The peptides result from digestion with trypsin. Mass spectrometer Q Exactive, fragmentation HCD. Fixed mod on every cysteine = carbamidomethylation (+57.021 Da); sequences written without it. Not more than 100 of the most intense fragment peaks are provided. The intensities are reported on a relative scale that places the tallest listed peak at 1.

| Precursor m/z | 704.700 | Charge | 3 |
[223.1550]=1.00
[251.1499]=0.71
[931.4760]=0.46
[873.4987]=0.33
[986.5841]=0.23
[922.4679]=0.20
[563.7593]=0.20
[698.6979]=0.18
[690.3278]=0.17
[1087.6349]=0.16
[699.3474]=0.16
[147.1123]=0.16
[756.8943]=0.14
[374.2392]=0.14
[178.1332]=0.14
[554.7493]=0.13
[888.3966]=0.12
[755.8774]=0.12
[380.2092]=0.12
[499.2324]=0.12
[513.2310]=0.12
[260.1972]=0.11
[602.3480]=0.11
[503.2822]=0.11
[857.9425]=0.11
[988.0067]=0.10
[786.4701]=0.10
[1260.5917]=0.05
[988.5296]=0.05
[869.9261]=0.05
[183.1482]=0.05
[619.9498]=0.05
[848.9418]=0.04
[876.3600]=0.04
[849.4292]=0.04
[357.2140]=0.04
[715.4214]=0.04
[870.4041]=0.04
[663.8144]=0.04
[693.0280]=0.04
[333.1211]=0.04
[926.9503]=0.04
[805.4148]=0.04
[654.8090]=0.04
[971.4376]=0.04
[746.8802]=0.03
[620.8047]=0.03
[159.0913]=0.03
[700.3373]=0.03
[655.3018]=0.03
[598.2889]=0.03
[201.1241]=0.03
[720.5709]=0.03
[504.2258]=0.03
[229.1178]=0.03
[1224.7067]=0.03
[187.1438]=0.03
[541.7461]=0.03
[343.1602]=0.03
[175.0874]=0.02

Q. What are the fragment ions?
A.
m/z 147.1123: y1 +K
m/z 260.1972: y2 +L
m/z 374.2392: y3 +N
m/z 503.2822: y4 +E
m/z 602.3480: y5 +V
m/z 715.4214: y6 +L
m/z 786.4701: y7 +A
m/z 873.4987: y8 +S
m/z 986.5841: y9 +L
m/z 1087.6349: y10 +T
m/z 1224.7067: y11 +H
m/z 756.8943: y15^2+
m/z 857.9425: y16^2+ +W(+15.99)
m/z 931.4760: y17^2+ +F
m/z 988.0067: y18^2+ +I
m/z 251.1499: b2 +HI
m/z 888.3966: b8
m/z 513.2310: b9^2+ +H
m/z 563.7593: b10^2+ +T
m/z 663.8144: b12^2+ +LS
m/z 755.8774: b14^2+ +AL
m/z 805.4148: b15^2+ +V
m/z 869.9261: b16^2+ +E
m/z 926.9503: b17^2+ +N
m/z 357.2140: y3-NH3
m/z 848.9418: y16-H2O^2+
m/z 849.4292: y16-NH3^2+
m/z 922.4679: y17-H2O^2+
m/z 380.2092: b3-H2O
m/z 504.2258: b9-H2O^2+
m/z 554.7493: b10-H2O^2+
m/z 654.8090: b12-H2O^2+
m/z 690.3278: b13-H2O^2+
m/z 746.8802: b14-H2O^2+
m/z 223.1550: a2
m/z 698.6979: parent-H2O^3+
m/z 201.1241: internal LS
m/z 229.1178: internal VE
m/z 343.1602: internal VEN
m/z 159.0913: W immonium

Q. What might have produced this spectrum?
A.
  HIFW(+15.99)GSGSHTLSALVENLK - 90%

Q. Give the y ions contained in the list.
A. y1, y2, y3, y4, y5, y6, y7, y8, y9, y10, y11, y15, y16, y17 and y18.

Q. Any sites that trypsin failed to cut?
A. Count: 0.

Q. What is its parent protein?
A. Transferrin receptor protein 1 (Tfrc, Q62351), residues 702 to 720.